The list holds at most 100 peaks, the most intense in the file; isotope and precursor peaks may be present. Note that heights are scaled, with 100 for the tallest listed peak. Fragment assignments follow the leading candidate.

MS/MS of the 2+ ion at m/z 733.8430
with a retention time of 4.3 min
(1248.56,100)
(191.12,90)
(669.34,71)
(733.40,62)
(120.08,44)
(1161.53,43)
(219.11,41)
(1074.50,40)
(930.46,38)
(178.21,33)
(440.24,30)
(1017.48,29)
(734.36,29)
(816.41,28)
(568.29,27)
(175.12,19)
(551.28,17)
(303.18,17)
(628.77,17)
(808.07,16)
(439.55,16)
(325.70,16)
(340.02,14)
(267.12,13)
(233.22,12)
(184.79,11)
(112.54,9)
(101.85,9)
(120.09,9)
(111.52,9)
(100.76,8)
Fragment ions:
y11	1248.56
a2	191.12
y5	669.34
imm F	120.08
y10	1161.53
b2	219.11
y9	1074.50
y7	930.46
y3	440.24
y8	1017.48
y6	816.41
y4	568.29
y1	175.12
y4-NH3	551.28
y2	303.18
Candidate: AFSSGSNFTQHQR - very high
PTMs: none; Molecular formula: C62H91N21O21; Calculated mass: 1465.6698 Da; Mass error: +1.1 ppm; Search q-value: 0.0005; Neutral mass: 1465.671 Da

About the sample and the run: Enzymatic digestion was performed using trypsin. MS/MS acquired on Orbitrap Fusion Lumos.